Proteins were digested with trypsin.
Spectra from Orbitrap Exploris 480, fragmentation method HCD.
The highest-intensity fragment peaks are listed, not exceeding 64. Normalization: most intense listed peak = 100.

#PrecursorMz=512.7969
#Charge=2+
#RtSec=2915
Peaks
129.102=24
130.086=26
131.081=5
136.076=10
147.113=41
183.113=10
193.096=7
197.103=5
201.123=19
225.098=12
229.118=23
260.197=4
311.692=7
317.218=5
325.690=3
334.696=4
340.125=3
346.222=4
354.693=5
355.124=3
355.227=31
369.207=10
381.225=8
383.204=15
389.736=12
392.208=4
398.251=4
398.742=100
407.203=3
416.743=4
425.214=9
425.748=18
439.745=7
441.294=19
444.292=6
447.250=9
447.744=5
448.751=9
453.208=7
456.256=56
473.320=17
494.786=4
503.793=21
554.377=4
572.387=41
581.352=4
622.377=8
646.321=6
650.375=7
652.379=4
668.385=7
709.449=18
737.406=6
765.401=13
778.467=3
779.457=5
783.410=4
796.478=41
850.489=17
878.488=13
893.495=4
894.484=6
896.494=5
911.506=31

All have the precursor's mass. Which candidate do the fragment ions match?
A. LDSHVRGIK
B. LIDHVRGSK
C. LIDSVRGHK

Answer: A

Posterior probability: 99%
Peak assignments: y(1) (147.11), y(2) (260.20), y(3) (317.22), y(4) (473.32), y(5) (572.39), y(6) (709.45), y(6) 2+ (355.23), y(7) (796.48), y(7) 2+ (398.74), y(8) (911.51), y(8) 2+ (456.26), b(2) (229.12), b(4) (453.21), b(6) 2+ (354.69), b(7) (765.40), b(7) 2+ (383.20), b(8) (878.49), b(8) 2+ (439.75), y(1)-H2O (129.10), y(1)-NH3 (130.09), y(7)-H2O (778.47), y(7)-NH3 (779.46), y(7)-H2O 2+ (389.74), y(8)-H2O (893.50), y(8)-NH3 (894.48), y(8)-H2O 2+ (447.25), y(8)-NH3 2+ (447.74), a(2) (201.12), a(4) (425.21), a(7) (737.41), a(8) (850.49), prec-H2O 2+ (503.79), int(SH-CO) (197.10), int(SH) (225.10), int(DSH) (340.13)